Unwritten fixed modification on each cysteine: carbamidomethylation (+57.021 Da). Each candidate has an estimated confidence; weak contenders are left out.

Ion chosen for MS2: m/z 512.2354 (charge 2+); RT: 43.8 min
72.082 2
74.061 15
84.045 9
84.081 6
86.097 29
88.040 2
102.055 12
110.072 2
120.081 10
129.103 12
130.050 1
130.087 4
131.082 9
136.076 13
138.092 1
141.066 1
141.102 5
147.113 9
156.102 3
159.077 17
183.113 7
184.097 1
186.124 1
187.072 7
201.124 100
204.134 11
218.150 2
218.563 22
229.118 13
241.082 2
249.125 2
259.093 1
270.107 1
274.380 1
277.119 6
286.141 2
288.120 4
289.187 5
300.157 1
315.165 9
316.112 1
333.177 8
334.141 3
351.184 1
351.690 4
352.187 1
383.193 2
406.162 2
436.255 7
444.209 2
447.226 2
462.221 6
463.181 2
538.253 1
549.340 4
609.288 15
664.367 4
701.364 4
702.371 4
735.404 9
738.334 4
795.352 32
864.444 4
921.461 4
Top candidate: DLGEFEEGK - secure, 99%
PTMs: none; Calculated mass: 1022.4557 Da; Precursor error: +0.6 ppm; Intensity explained: 67%; Bond coverage: 7 of 8; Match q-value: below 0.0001; Protein match: Titin (sls, Q9I7U4); Neutral mass: 1022.456 Da; Order taken from the database: D1-L2
Annotated peaks:
84.045 imm E-H2O
84.081 imm K-NH3
86.097 imm L/I
88.040 a1
102.055 imm E
120.081 imm F
129.103 y1-H2O
130.087 y1-NH3
147.113 y1
186.124 y2-H2O
187.072 int. GE
201.124 a2
204.134 y2
229.118 b2
241.082 int. EE-H2O
249.125 int. EF-CO
259.093 int. EE
277.119 int. EF
286.141 b3
300.157 int. LGE
315.165 y3-H2O
316.112 int. EEG
333.177 y3
334.141 int. GEF
406.162 int. EFE
444.209 y4-H2O
447.226 int. LGEF
462.221 y4
463.181 int. GEFE
609.288 y5
738.334 y6
795.352 y7
Probable co-eluting peptide: TGEADIFAAK, charge 2, m/z 511.76; its peaks: b2 159.077, y2 218.150, b3 288.120, y3 289.187, y4 436.255, y5 549.340, y6 664.367, y7 735.404, y8 864.444

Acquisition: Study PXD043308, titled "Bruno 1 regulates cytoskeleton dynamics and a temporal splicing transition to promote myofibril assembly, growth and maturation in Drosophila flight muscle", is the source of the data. This one is from Drosophila melanogaster. Experimental condition: material: flight muscle. Proteolysis was carried out with trypsin. Mass spectrometer Q Exactive HF, fragmentation HCD.